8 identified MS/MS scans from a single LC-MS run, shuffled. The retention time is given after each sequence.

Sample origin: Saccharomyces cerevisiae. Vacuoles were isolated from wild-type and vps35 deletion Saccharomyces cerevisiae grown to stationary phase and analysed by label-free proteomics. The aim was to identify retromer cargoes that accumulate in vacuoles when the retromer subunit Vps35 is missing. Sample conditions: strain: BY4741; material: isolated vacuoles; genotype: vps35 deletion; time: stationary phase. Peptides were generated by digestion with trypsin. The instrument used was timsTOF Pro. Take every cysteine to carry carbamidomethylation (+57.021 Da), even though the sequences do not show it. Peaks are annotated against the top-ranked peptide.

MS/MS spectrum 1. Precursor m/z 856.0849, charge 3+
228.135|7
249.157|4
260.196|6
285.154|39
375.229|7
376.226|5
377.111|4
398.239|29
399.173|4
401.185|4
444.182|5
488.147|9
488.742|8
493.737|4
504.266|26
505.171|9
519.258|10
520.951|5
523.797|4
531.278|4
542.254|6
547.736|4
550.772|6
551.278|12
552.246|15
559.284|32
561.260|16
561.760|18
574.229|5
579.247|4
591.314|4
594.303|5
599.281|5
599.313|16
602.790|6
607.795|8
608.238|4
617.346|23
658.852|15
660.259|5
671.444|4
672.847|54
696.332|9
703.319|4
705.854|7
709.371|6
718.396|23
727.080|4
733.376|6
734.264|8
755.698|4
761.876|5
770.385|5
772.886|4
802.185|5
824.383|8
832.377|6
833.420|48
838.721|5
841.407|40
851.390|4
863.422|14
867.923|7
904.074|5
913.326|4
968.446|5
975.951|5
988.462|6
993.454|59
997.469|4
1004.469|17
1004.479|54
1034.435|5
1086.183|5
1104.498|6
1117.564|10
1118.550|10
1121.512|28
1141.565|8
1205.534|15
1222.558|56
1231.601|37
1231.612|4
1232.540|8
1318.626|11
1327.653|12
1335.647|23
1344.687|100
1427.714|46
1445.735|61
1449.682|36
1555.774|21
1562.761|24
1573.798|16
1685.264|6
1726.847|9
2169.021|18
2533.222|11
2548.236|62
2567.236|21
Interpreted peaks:
mz,ion
260.20,y2 +LK
504.27,y4 +ED
617.35,y5 +L
718.40,y6 +T
833.42,y7 +D
993.45,y8 +C
1121.51,y9 +Q
561.26,y9(2+)
1222.56,y10 +T
1335.65,y11 +L
1449.68,y12 +N
1562.76,y13 +I
863.42,y14(2+) +Y
2169.02,y18
1141.57,y19(2+) +L
285.15,b3 +NGL
398.24,b4 +L
599.31,b6 +SN
841.41,b8 +NQ
1004.48,b9 +Y
1117.56,b10 +I
1231.60,b11 +N
1344.69,b12 +L
1445.74,b13 +T
1573.80,b14 +Q
1104.50,y9-17
552.25,y9-18(2+)
1205.53,y10-17
1318.63,y11-17
772.89,y13-18(2+)
975.95,y16-17(2+)
696.33,b7-17
824.38,b8-17
1327.65,b12-17
1427.71,b13-18
1555.77,b14-18
228.14,int IN
377.11,int CDT
444.18,int SNNQ
505.17,int TQCD
519.26,int NQYI
561.76,y9(2+) M+1
Likeliest peptide: NGLLSNNQYINLTQCDTLEDLK (confident)
Elution time: 21.1 minutes

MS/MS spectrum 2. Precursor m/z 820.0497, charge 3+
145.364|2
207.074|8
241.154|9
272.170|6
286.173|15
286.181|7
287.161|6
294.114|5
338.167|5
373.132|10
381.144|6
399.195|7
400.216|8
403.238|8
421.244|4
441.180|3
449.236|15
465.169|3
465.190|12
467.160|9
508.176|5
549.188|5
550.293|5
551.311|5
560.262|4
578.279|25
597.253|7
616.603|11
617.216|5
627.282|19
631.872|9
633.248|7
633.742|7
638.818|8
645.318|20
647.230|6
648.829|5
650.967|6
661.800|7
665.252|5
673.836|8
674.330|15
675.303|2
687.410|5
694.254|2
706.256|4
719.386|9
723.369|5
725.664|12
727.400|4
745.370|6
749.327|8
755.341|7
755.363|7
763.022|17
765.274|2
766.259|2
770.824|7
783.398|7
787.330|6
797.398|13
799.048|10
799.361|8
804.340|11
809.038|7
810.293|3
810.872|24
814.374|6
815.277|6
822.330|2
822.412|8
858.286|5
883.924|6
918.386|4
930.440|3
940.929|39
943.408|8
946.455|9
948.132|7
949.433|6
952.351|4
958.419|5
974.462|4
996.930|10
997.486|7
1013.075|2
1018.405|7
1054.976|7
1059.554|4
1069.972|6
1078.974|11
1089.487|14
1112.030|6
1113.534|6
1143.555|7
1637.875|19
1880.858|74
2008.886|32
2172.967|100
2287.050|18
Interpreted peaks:
mz,ion
272.17,y2 +PR
783.40,y7
946.46,y8 +Y
1059.55,y9 +L
645.32,y11(2+) +ET
673.84,y12(2+) +G
755.36,y13(2+) +Y
883.92,y15(2+) +EQ
1880.86,y16 +N
940.93,y16(2+)
2172.97,y18 +YE
286.17,b3 +TAI
449.24,b4 +Y
578.28,b5 +E
949.43,b8 +NEQ
1143.56,y10-17
810.87,y14-17(2+)
996.93,y17-17(2+)
560.26,b5-18
675.30,b6-17
804.34,b7-17
421.24,a4
814.37,prec-17(3+)
Likeliest peptide: TAIYENEQYGETLYGVM(+15.99)HAPR (confident)
Elution time: 15.2 minutes

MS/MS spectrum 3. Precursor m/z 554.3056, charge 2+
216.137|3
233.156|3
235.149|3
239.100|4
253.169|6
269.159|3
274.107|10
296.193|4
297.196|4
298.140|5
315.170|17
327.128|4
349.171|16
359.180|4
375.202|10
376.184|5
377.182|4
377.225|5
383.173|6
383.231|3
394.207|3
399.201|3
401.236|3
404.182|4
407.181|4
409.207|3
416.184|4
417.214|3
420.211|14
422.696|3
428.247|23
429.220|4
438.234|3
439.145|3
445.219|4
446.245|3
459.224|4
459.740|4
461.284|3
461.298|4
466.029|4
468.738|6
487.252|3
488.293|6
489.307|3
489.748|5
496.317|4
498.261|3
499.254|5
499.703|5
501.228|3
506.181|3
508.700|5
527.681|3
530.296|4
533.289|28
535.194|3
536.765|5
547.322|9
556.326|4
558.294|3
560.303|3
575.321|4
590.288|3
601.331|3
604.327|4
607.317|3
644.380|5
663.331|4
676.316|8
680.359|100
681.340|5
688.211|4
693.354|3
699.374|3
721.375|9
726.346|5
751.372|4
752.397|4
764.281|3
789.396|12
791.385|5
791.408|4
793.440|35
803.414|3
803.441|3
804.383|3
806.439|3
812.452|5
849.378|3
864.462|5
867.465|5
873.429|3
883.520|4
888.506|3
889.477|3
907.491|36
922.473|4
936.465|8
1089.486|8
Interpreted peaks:
mz,ion
349.17,y3 +DSK
420.21,y4 +A
533.29,y5 +I
680.36,y6 +F
793.44,y7 +L
907.49,y8 +N
315.17,b3 +SLN
428.25,b4 +L
575.32,b5 +F
216.14,y2-18
663.33,y6-17
889.48,y8-18
298.14,b3-17
558.29,b5-17
547.32,a5
375.20,int NLF
Likeliest peptide: SLNLFIADSK (confident)
Elution time: 19.2 minutes

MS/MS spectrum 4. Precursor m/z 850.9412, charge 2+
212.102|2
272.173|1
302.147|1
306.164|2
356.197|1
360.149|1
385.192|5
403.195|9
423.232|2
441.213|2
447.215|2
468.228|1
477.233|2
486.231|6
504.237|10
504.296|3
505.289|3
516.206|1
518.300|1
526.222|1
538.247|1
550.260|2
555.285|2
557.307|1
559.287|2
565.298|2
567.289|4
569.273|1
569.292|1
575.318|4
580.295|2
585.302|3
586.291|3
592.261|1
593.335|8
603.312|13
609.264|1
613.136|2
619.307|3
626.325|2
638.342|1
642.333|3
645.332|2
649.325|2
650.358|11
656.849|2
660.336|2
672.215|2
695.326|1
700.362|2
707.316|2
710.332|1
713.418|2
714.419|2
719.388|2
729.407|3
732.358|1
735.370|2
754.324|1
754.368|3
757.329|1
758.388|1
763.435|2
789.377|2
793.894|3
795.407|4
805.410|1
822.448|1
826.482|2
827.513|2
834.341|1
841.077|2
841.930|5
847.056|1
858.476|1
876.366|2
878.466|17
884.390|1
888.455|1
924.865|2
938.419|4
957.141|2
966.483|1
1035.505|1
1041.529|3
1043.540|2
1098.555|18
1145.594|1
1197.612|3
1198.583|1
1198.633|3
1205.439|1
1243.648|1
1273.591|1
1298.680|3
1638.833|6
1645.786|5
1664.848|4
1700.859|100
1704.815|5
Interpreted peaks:
mz,ion
423.23,y3 +FTR
593.34,y5 +GL
650.36,y6 +G
763.44,y7 +L
878.47,y8 +D
1041.53,y9 +Y
1098.56,y10 +G
1197.61,y11 +V
1298.68,y12 +T
700.36,y13(2+) +T
302.15,b3 +GPF
403.20,b4 +T
504.24,b5 +T
603.31,b6 +V
660.34,b7 +G
938.42,b9 +YD
518.30,y4-18
575.32,y5-18
486.23,b5-18
585.30,b6-18
841.93,prec-18(2+)
1700.86,prec
Likeliest peptide: GPFTTVGYDLGGLFTR (probable)
Elution time: 24.6 minutes

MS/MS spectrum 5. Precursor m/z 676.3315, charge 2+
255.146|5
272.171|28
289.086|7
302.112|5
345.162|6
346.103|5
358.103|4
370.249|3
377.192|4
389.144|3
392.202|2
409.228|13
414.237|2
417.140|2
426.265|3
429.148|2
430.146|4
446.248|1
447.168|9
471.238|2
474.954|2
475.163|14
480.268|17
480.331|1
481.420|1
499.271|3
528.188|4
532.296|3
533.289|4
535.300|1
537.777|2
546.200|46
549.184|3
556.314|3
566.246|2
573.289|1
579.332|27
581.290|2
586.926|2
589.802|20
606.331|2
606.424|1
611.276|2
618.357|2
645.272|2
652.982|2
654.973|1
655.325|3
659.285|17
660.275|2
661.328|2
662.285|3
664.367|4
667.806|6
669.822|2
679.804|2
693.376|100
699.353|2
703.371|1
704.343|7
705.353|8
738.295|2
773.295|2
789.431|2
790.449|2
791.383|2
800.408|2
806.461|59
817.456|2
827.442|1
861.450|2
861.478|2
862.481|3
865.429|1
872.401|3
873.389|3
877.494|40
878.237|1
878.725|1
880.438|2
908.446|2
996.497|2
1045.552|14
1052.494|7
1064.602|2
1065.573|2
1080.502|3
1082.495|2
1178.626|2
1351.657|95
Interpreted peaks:
mz,ion
272.17,y2 +PR
409.23,y3 +H
480.27,y4 +A
579.33,y5 +V
693.38,y6 +N
806.46,y7 +I
877.49,y8 +A
532.30,y9(2+) +W
1178.63,y10 +D
589.80,y10(2+)
289.09,b2 +(+42.01)-MD
475.16,b3 +W
546.20,b4 +A
659.29,b5 +I
872.40,b7 +NV
1080.50,b9 +AH
255.15,y2-17
392.20,y3-17
789.43,y7-17
581.29,y10-17(2+)
528.19,b4-18
447.17,a3
1052.49,a9
667.81,prec-17(2+)
1351.66,prec
302.11,int DW
Likeliest peptide: (+42.01)-MDWAINVAHPR (confident)
Elution time: 20.9 minutes

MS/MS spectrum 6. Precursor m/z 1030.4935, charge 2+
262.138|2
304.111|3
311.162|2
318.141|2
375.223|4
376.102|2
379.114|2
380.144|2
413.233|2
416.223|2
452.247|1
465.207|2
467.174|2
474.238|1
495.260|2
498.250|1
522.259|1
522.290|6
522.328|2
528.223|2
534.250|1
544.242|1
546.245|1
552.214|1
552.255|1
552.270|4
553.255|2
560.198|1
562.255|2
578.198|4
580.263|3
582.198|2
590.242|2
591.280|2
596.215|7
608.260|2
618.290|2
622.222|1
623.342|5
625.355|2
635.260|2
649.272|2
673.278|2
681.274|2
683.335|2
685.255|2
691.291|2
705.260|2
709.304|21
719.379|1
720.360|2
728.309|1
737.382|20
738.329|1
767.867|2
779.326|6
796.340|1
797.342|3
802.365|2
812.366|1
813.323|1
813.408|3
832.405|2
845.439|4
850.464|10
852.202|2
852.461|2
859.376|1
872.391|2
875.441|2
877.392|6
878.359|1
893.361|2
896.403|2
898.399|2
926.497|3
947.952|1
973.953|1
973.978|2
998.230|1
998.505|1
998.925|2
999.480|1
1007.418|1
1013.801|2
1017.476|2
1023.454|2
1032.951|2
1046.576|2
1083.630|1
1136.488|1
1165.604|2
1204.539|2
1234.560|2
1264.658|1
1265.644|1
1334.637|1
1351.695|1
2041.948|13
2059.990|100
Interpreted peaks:
mz,ion
262.14,y2 +DK
375.22,y3 +L
522.29,y4 +F
623.34,y5 +T
737.38,y6 +N
850.46,y7 +L
1165.60,y9 +EW
1264.66,y10 +V
1351.70,y11 +S
973.95,y16(2+)
580.26,b5
709.30,b6 +E
796.34,b7 +S
719.38,y6-18
720.36,y6-17
1334.64,y11-17
813.41,y13-18(2+)
562.26,b5-18
691.29,b6-18
877.39,b8-18
552.27,a5
2059.99,prec
304.11,int TSD
380.14,int YES
467.17,int TSDY
Likeliest peptide: ITSDYESVEWLNTFLDK (confident)
Elution time: 25.4 minutes

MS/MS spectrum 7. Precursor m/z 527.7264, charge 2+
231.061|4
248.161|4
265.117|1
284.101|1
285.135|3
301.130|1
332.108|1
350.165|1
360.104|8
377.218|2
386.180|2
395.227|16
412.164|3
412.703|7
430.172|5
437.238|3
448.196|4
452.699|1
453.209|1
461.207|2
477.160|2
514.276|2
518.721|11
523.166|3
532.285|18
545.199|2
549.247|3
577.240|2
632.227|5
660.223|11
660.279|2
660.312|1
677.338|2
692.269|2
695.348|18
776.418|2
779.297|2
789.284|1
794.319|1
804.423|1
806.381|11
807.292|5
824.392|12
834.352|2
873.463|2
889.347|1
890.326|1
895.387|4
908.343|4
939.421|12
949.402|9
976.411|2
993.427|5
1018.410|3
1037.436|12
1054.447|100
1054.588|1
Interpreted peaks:
mz,ion
248.16,y2 +TK
395.23,y3 +F
532.29,y4 +H
695.35,y5 +Y
824.39,y6 +E
412.70,y6(2+)
939.42,y7 +D
231.06,b2 +DD
360.10,b3 +E
523.17,b4 +Y
660.22,b5 +H
807.29,b6 +F
908.34,b7 +T
377.22,y3-18
514.28,y4-18
677.34,y5-18
806.38,y6-18
461.21,y7-18(2+)
789.28,b6-18
890.33,b7-18
332.11,a3
632.23,a5
779.30,a6
518.72,prec-18(2+)
1054.45,prec
285.14,int HF
301.13,int YH
386.18,int HFT
412.16,int EYH-18
430.17,int EYH
448.20,int YHF
545.20,int DEYH
549.25,int YHFT
577.24,int EYHF
Likeliest peptide: DDEYHFTK (confident)
Elution time: 9.2 minutes

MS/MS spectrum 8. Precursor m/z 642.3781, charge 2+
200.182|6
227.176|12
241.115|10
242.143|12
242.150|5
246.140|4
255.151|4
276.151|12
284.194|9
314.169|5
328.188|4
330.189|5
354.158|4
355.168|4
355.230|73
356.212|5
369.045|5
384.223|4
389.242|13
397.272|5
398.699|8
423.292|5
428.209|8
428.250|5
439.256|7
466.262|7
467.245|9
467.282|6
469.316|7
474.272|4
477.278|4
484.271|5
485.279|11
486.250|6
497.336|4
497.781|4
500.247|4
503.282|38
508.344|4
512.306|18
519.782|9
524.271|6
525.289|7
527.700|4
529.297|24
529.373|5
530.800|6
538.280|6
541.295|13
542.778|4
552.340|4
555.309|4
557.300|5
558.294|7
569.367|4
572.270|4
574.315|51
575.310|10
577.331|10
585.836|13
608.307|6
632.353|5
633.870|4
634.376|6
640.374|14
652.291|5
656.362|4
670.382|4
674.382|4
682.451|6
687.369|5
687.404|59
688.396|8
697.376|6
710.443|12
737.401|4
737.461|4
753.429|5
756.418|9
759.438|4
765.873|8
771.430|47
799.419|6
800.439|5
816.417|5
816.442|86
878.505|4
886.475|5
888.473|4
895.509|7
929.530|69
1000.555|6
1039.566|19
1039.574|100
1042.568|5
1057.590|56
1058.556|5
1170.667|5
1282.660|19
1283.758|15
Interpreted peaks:
mz,ion
276.15,y2 +EK
389.24,y3 +L
503.28,y4 +N
574.32,y5 +A
687.40,y6 +L
816.44,y7 +E
929.53,y8 +L
1057.59,y9 +Q
529.30,y9(2+)
1170.67,y10 +L
585.84,y10(2+)
227.18,b2 +LL
355.23,b3 +Q
710.44,b6 +LEL
895.51,b8 +AN
485.28,y4-18
486.25,y4-17
557.30,y5-17
670.38,y6-17
799.42,y7-17
1039.57,y9-18
577.33,y10-17(2+)
878.51,b8-17
682.45,a6
633.87,prec-17(2+)
1283.76,prec
242.15,int LQ
314.17,int ELA
634.38,prec-17(2+) M+1
Likeliest peptide: LLQLELANLEK (confident)
Elution time: 20.8 minutes